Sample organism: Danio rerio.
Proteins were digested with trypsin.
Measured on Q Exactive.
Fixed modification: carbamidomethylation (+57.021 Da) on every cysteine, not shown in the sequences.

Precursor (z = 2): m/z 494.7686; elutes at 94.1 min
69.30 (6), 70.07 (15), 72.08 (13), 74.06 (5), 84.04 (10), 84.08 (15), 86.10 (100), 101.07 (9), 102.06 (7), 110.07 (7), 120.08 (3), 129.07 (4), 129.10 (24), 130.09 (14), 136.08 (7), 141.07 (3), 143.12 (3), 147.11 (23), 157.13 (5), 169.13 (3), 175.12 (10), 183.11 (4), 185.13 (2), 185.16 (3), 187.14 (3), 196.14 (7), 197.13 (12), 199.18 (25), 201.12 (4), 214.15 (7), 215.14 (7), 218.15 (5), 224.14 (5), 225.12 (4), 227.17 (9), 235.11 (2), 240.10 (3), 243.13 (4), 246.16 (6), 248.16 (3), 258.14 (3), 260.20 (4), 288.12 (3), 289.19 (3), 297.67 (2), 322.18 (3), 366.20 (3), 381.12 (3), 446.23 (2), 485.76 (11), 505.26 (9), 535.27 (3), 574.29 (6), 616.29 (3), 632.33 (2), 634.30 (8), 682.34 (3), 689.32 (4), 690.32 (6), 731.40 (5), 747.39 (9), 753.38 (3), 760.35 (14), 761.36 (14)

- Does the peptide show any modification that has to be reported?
  No reportable modification.

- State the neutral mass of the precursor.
  The neutral mass is 987.523 Da, from (m/z − 1.00728) × 2.

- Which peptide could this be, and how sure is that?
  QLLESEAAK
Estimated probability: 99%
Lower-ranked matches: nothing close

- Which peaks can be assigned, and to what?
  m/z 84.04: immonium E-H2O
m/z 84.08: immonium K-NH3
m/z 86.10: immonium L/I
m/z 101.07: a_1
m/z 102.06: immonium E
m/z 129.10: y_1-H2O
m/z 130.09: y_1-NH3
m/z 147.11: y_1
m/z 199.18: int(LL-CO)
m/z 201.12: y_2-NH3
m/z 214.15: a_2
m/z 215.14: int(LE-CO)
m/z 218.15: y_2
m/z 224.14: b_2-H2O
m/z 225.12: b_2-NH3
m/z 227.17: int(LL)
m/z 243.13: int(LE)
m/z 288.12: int(SEA)
m/z 289.19: y_3
m/z 485.76: prec-H2O²⁺
m/z 505.26: y_5
m/z 616.29: y_6-H2O
m/z 634.30: y_6
m/z 682.34: b_6-H2O
m/z 747.39: y_7
m/z 753.38: b_7-H2O

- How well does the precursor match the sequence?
  The calculated m/z comes out at 494.7691, for an error of -1.0 ppm.